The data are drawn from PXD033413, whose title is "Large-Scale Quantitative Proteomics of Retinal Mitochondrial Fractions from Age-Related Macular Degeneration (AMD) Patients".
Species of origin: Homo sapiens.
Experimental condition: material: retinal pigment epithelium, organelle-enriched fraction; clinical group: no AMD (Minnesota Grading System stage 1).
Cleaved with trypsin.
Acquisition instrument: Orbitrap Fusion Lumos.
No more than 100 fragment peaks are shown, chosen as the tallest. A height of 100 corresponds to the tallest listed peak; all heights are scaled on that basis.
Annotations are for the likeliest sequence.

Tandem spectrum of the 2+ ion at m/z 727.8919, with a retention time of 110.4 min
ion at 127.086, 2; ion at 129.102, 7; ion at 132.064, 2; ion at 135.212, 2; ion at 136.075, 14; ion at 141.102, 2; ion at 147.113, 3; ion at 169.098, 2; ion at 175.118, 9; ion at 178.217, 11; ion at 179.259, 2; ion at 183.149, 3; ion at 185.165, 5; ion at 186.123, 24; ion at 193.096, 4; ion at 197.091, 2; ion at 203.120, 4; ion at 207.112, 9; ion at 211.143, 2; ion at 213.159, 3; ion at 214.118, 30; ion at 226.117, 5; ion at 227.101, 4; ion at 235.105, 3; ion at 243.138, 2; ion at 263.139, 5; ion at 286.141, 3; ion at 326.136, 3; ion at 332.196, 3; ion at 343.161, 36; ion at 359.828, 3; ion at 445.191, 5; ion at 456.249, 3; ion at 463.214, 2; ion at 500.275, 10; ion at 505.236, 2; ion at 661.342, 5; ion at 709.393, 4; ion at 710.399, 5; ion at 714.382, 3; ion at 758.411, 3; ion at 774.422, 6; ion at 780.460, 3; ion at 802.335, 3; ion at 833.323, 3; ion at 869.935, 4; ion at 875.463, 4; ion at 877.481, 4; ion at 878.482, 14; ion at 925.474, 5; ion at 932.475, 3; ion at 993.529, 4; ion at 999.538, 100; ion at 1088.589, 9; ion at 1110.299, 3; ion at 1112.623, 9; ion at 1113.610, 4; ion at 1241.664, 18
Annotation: 175.118 y1 | 183.149 internal IP-CO | 186.123 a2 | 197.091 b2-NH3 | 211.143 internal IP | 214.118 b2 | 226.117 internal PQ | 326.136 b3-NH3 | 343.161 b3 | 456.249 b4 | 500.275 y8^2 | 661.342 y5 | 774.422 y6 | 999.538 y8 | 1112.623 y9 | 1241.664 y10
Assignment: NVEIPQLNQLMR
P(correct): 0.99
Modifications: none | Precursor mass error: -1.3 ppm | Explained intensity: 59% | Cleavages seen: 6 of 11 | Source protein: MMS19 nucleotide excision repair protein homolog (MMS19, Q96T76) | Location: 728-739 | Taxon: Homo sapiens | Observed mass: 1453.769 Da | Residues the ladder does not order: N1-V2, P5-Q6, N8-M11